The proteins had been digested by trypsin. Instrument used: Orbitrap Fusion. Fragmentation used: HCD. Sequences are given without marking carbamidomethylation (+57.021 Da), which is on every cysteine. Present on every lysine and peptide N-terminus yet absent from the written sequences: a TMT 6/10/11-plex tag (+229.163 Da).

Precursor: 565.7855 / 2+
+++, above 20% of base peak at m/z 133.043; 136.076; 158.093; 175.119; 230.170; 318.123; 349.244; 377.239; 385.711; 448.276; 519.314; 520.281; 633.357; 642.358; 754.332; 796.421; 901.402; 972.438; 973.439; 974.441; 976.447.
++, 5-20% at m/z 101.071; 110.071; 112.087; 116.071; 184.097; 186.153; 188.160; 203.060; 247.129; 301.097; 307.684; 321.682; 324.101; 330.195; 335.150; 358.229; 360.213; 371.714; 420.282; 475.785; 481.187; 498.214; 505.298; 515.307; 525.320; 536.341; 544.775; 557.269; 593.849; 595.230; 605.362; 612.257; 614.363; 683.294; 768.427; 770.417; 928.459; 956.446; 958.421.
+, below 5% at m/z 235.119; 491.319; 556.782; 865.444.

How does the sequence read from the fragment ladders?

The uncharged mass of the precursor at m/z 565.7855 (2+) is 1129.556 Da.

Series: y; read from: C-terminus; start: water plus a proton (19.018):
y1 175.119: +156.101 = R
y2 335.150: +160.031 = C(+57.02)
y3 498.214: +163.064 = Y
y4 612.257: +114.043 = N
y5 683.294: +71.037 = A
y6 754.332: +71.038 = A
From the last y ion up to MH+: 376.23 = F with the terminal +229.16

The b-ion series, read from the N-terminus, with a start of 1.007 (one proton):
b1 377.239: +376.232 = F with the terminal +229.16
b2 448.276: +71.037 = A
b3 519.314: +71.038 = A
b4 633.357: +114.043 = N
b5 796.421: +163.064 = Y
b6 956.446: +160.025 = C(+57.02)
Step from the final b ion to the whole peptide (MH+ - H2O): 156.11 = R

The match is the peptide FAANYCR. Its calculated mass is 1129.554 Da.

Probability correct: 99%
Identified fragments:
175.119	y1
335.150	y2
498.214	y3
612.257	y4
683.294	y5
754.332	y6
377.239	b1
448.276	b2
519.314	b3
633.357	b4
796.421	b5
956.446	b6
158.093	y1-NH3
318.123	y2-NH3
481.187	y3-NH3
595.230	y4-NH3
349.244	a1
420.282	a2
491.319	a3
605.362	a4
768.427	a5
928.459	a6
556.782	prec-H2O(2+)
557.269	prec-NH3(2+)
324.101	int. YC
112.087	imm R-NH3
133.043	imm C(cam)
136.076	imm Y
230.170	intact tag